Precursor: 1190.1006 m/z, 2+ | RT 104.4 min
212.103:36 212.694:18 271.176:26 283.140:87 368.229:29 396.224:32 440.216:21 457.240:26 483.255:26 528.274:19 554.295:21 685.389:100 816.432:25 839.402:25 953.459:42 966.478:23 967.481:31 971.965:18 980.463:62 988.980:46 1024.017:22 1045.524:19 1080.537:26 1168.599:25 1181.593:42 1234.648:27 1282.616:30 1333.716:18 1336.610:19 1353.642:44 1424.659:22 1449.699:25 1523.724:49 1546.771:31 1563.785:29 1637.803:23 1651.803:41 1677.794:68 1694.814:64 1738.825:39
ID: [+43.0058]-KVADALTNAVAHVDDMPNALSAL [0.99]
Calculated mass: 2378.1900 Da
Precursor mass error: -1.4 ppm
Intensity explained: 82%
Protein: Hemoglobin subunit alpha (HBA1, P69905)
Protein's organism: Homo sapiens
Precursor neutral mass: 2378.187 Da
Stretches of unproven order: K1-V2, A3-D4, A9-V10, P17-N18, S21-L23
Assigned peaks:
685.389 y7
816.432 y8
1282.616 y12
1353.642 y13
1523.724 y15
1637.803 y16
1738.825 y17
271.176 b2
457.240 b4
528.274 b5
1234.648 b12
1333.716 b13
1563.785 b15
1694.814 b16
953.459 b18 2+
988.980 b19 2+
1045.524 b20 2+
1336.610 y13-NH3
440.216 b4-NH3
1546.771 b15-NH3
1677.794 b16-NH3
839.402 b16-NH3 2+
980.463 b19-NH3 2+
1080.537 b21-NH3 2+
1181.593 parent-NH3 2+
212.103 PN internal
283.140 PNA internal
396.224 PNAL internal
483.255 PNALS internal
554.295 PNALSA internal

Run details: Source species: Homo sapiens. Conditions of this sample: material: lung tissue; clinical group: adjacent non-malignant lung tissue; method: nanoLC-MS/MS, Q Exactive Plus, data-dependent, label-free. The method of fragmentation was HCD.